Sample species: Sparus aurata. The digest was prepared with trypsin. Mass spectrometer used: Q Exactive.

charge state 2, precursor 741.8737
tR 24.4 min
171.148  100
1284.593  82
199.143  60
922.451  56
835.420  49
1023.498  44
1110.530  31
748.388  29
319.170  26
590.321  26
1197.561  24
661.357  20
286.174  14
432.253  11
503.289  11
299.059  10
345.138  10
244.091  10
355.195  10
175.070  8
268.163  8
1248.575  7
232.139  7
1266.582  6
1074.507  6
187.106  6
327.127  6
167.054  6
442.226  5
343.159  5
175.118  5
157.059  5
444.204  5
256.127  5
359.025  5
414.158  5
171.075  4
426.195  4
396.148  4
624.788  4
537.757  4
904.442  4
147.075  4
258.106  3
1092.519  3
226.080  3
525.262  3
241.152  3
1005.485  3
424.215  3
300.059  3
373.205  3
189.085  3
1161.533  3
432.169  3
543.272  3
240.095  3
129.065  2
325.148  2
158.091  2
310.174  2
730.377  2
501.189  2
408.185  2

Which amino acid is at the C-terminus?
The residue is arginine (R).

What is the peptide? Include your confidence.
VVSSSTSSSASAISGR
Chance of being right: 99%

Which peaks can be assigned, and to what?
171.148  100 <a2>
1284.593  82 <y14>
199.143  60 <b2>
922.451  56 <y10>
835.420  49 <y9>
1023.498  44 <y11>
1110.530  31 <y12>
748.388  29 <y8>
319.170  26 <y3>
590.321  26 <y6>
1197.561  24 <y13>
661.357  20 <y7>
286.174  14 <b3>
432.253  11 <y4>
503.289  11 <y5>
299.059  10 <unassigned>
345.138  10 <unassigned>
244.091  10 <unassigned>
355.195  10 <b4-18>
175.070  8 <int SS>
268.163  8 <b3-18>
1248.575  7 <unassigned>
232.139  7 <y2>
1266.582  6 <y14-18>
1074.507  6 <unassigned>
187.106  6 <int VS>
327.127  6 <unassigned>
167.054  6 <unassigned>
442.226  5 <b5-18>
343.159  5 <unassigned>
175.118  5 <y1>
157.059  5 <int SS-18>
444.204  5 <unassigned>
256.127  5 <unassigned>
359.025  5 <unassigned>
414.158  5 <unassigned>
171.075  4 <int ST-18>
426.195  4 <unassigned>
396.148  4 <unassigned>
624.788  4 <unassigned>
537.757  4 <unassigned>
904.442  4 <y10-18>
147.075  4 <int SS-28>
258.106  3 <unassigned>
1092.519  3 <y12-18>
226.080  3 <unassigned>
525.262  3 <unassigned>
241.152  3 <unassigned>
1005.485  3 <y11-18>
424.215  3 <unassigned>
300.059  3 <unassigned>
373.205  3 <b4>
189.085  3 <int ST>
1161.533  3 <unassigned>
432.169  3 <unassigned>
543.272  3 <b6-18>
240.095  3 <unassigned>
129.065  2 <unassigned>
325.148  2 <unassigned>
158.091  2 <y1-17>
310.174  2 <unassigned>
730.377  2 <y8-18>
501.189  2 <unassigned>
408.185  2 <unassigned>

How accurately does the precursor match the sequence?
The error is +0.5 ppm relative to the theoretical m/z of 741.8734.

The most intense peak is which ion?
For m/z 171.148, the assignment is a2: the first 2 residues (VV), charge 1+, minus CO.

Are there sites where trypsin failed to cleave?
No missed cleavages.